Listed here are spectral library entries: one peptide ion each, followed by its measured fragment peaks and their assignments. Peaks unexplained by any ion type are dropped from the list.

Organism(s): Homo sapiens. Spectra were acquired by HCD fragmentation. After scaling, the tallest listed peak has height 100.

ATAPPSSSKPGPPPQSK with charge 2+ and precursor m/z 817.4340
129.103; I=14 <y1-H2O> / 141.103; I=12 <internal-AP-CO> / 155.082; I=30 <b2-H2O> / 157.098; I=1 <internal-PS-CO>
167.118; I=2 <internal-PP-CO> / 169.098; I=10 <internal-AP> / 173.093; I=2 <b2> / 185.093; I=3 <internal-PS>
195.114; I=13 <internal-PP> / 216.136; I=10 <a3> / 226.120; I=33 <b3-H2O> / 234.146; I=9 <y2>
252.135; I=7 <internal-PGP> / 254.115; I=24 <internal-PSS-H2O> / 264.136; I=3 <internal-PPS-H2O> / 266.152; I=2 <internal-APP>
270.146; I=2 <internal-TAP> / 272.125; I=3 <internal-PSS> / 282.147; I=15 <internal-PPS> / 303.167; I=2 <internal-SSK>
313.151; I=3 <internal-PQS> / 323.174; I=4 <b4-H2O> / 341.185; I=5 <b4> / 345.177; I=2 <y3-NH3>
349.191; I=6 <internal-PGPP> / 359.158; I=5 <internal-PSSS> / 369.178; I=8 <internal-PPSS> / 420.230; I=4 <b5-H2O>
456.212; I=7 <internal-PPSSS> / 459.257; I=19 <y4> / 487.256; I=12 <internal-PSSSK> / 525.271; I=6 <b6>
538.301; I=7 <y5-H2O> / 556.313; I=26 <y5> / 574.300; I=3 <internal-PGPPPQ> / 579.311; I=2 <b13-H2O(2+)>
584.307; I=55 <internal-PPSSSK> / 598.819; I=2 <y12(2+)> / 635.354; I=9 <y6-H2O> / 647.345; I=12 <y13(2+)>
653.365; I=41 <y6> / 686.874; I=13 <y14-H2O(2+)> / 695.874; I=84 <y14(2+)> / 710.384; I=11 <y7>
731.392; I=3 <y15(2+)> / 789.433; I=13 <y8-H2O> / 790.424; I=6 <y8-NH3> / 807.440; I=100 <y8>
935.536; I=9 <y9> / 1022.566; I=11 <y10> / 1023.574; I=11 <y10+i> / 1060.560; I=3 <b12-H2O>
1109.608; I=13 <y11> / 1196.636; I=13 <y12> / 1275.681; I=6 <y13-H2O> / 1293.686; I=42 <y13>
1390.750; I=8 <y14> / 1391.747; I=10 <y14+i>
ID confidence: confident

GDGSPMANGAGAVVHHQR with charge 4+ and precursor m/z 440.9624
110.072; I=12 <H immonium> / 129.067; I=6 <internal-GA> / 145.062; I=23 <a2> / 172.072; I=10 <internal-NG>
173.056; I=37 <b2> / 175.120; I=16 <y1> / 186.089; I=10 <internal-AN> / 201.107; I=31 <internal-PM-CO>
228.135; I=14 <internal-GAV> / 229.101; I=21 <internal-PM> / 230.078; I=7 <b3> / 237.135; I=5 <internal-VH>
243.110; I=15 <internal-ANG> / 257.126; I=7 <internal-GAGA> / 286.152; I=4 <y2-NH3> / 289.152; I=31 <y4(2+)>
299.100; I=15 <b4-H2O> / 300.137; I=11 <internal-PMA> / 303.179; I=21 <y2> / 317.110; I=12 <b4>
338.686; I=23 <y5(2+)> / 388.221; I=21 <y6(2+)> / 396.153; I=14 <b5-H2O> / 414.165; I=19 <b5>
423.213; I=5 <y3-NH3> / 423.740; I=17 <y7(2+)> / 443.742; I=4 <y8-NH3(2+)> / 452.251; I=100 <y8(2+)>
471.204; I=5 <internal-PMANG> / 482.248; I=23 <y14(3+)> / 487.770; I=24 <y9(2+)> / 516.280; I=49 <y10(2+)>
527.194; I=13 <b6-H2O> / 545.203; I=10 <b6> / 560.271; I=4 <y4-NH3> / 564.789; I=17 <y11-NH3(2+)>
573.303; I=31 <y11(2+)> / 577.298; I=92 <y4> / 598.234; I=8 <b7-H2O> / 600.310; I=30 <y12-NH3(2+)>
608.822; I=36 <y12(2+)> / 616.241; I=4 <b7> / 659.339; I=4 <y5-NH3> / 665.834; I=12 <y13-NH3(2+)>
674.343; I=19 <y13(2+)> / 676.367; I=72 <y5> / 722.868; I=4 <y14(2+)> / 775.435; I=32 <y6>
846.473; I=7 <y7> / 903.493; I=31 <y8>
ID confidence: confident

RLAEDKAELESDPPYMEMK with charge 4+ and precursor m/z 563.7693
129.102; I=28 <y1-H2O> / 130.086; I=10 <y1-NH3> / 136.076; I=13 <Y immonium> / 147.113; I=14 <y1>
195.113; I=7 <internal-PP> / 215.139; I=17 <internal-EL-CO> / 243.133; I=9 <internal-EL> / 261.090; I=10 <internal-ME>
278.152; I=57 <y2> / 341.230; I=16 <b3> / 383.714; I=12 <b7-H2O(2+)> / 424.152; I=9 <internal-YME>
448.205; I=85 <y7(2+)> / 457.243; I=11 <b8(2+)> / 470.272; I=11 <b4> / 513.781; I=13 <b9(2+)>
521.208; I=16 <y4-NH3> / 538.233; I=27 <y4> / 569.298; I=10 <b10-H2O(2+)> / 585.297; I=60 <b5>
618.256; I=29 <internal-PPYME> / 621.812; I=9 <b11(2+)> / 670.326; I=28 <b12-H2O(2+)> / 679.334; I=100 <b12(2+)>
701.298; I=47 <y5> / 713.403; I=14 <b6> / 798.353; I=98 <y6> / 895.399; I=27 <y7>
ID confidence: confident

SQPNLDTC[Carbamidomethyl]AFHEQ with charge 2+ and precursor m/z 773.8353
101.071; I=11 <Q immonium> / 110.072; I=24 <H immonium> / 129.066; I=5 <y1-H2O> / 184.108; I=14 <internal-PN-CO>
198.124; I=7 <internal-QP-CO> / 199.072; I=14 <b2-NH3> / 212.103; I=100 <internal-PN> / 216.098; I=60 <b2>
226.119; I=40 <internal-QP> / 258.109; I=13 <y2-H2O> / 267.109; I=15 <internal-HE> / 276.119; I=6 <y2>
285.135; I=6 <internal-FH> / 325.188; I=27 <internal-PNL> / 413.178; I=52 <y3> / 440.214; I=30 <internal-PNLD>
560.248; I=22 <y4> / 631.283; I=20 <y5> / 657.287; I=9 <y11-H2O(2+)> / 657.778; I=17 <y11-NH3(2+)>
666.288; I=62 <y11(2+)> / 791.313; I=28 <y6> / 892.363; I=56 <y7> / 989.379; I=8 <y8-H2O>
990.367; I=6 <y8-NH3> / 1007.389; I=71 <y8> / 1102.465; I=5 <y9-H2O> / 1120.474; I=47 <y9>
1234.517; I=32 <y10> / 1313.556; I=8 <y11-H2O> / 1314.549; I=10 <y11-NH3> / 1331.570; I=84 <y11>
ID confidence: confident